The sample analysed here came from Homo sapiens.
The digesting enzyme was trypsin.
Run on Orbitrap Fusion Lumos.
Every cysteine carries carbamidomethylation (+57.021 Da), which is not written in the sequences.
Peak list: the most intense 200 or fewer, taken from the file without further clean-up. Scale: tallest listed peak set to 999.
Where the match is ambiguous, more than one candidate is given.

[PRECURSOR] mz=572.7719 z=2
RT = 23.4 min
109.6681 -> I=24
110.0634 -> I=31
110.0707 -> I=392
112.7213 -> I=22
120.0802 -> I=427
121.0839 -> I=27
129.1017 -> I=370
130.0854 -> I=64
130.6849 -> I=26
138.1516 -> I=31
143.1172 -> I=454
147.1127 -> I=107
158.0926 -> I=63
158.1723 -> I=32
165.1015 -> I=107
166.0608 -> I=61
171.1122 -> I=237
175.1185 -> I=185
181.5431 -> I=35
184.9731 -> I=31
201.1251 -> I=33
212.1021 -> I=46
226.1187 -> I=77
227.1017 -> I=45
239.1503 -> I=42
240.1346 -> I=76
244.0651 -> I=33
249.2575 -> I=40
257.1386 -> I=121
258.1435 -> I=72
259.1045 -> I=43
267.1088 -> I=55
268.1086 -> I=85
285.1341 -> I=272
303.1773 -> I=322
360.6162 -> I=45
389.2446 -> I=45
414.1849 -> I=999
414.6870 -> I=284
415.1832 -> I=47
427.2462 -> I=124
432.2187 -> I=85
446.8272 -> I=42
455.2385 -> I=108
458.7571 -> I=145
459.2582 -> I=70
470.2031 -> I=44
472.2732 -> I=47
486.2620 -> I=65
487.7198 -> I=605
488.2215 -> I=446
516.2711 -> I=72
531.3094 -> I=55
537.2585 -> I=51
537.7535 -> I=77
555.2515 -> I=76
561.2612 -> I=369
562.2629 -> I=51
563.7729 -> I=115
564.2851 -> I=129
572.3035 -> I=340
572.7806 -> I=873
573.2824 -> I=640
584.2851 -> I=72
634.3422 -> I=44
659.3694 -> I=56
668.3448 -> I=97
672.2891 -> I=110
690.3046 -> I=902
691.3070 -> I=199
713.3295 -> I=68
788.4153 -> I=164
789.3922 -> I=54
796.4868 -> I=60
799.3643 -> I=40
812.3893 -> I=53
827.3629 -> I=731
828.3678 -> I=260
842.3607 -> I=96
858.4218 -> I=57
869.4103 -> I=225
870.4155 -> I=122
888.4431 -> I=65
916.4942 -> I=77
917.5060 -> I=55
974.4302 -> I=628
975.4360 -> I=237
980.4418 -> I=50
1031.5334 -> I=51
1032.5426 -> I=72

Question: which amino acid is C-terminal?
Arginine, R.

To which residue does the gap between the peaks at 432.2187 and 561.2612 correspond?
The match is glutamate (E): gap 129.0425, residue mass 129.0426.

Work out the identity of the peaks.
110.07 imm. H, 120.08 imm. F, 121.08 imm. F iso1, 143.12 a2, 158.09 y1-NH3, 171.11 b2, 175.12 y1, 257.14 int FH-CO, 267.11 int HE, 285.13 int FH, 303.18 y2, 414.18 y6++, 414.69 y6++ iso1, 427.25 a4, 432.22 y3, 455.24 b4, 487.72 y7++, 488.22 y7++ iso1, 537.26 y8++, 561.26 y4, 562.26 y4 iso1, 584.29 b5, 672.29 y5-H2O, 690.30 y5, 691.31 y5 iso1, 713.33 b6, 827.36 y6, 828.37 y6 iso1, 842.36 b7, 974.43 y7, 975.44 y7 iso1

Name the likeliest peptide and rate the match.
AVFHEEEQR
Match confidence: confident, 99%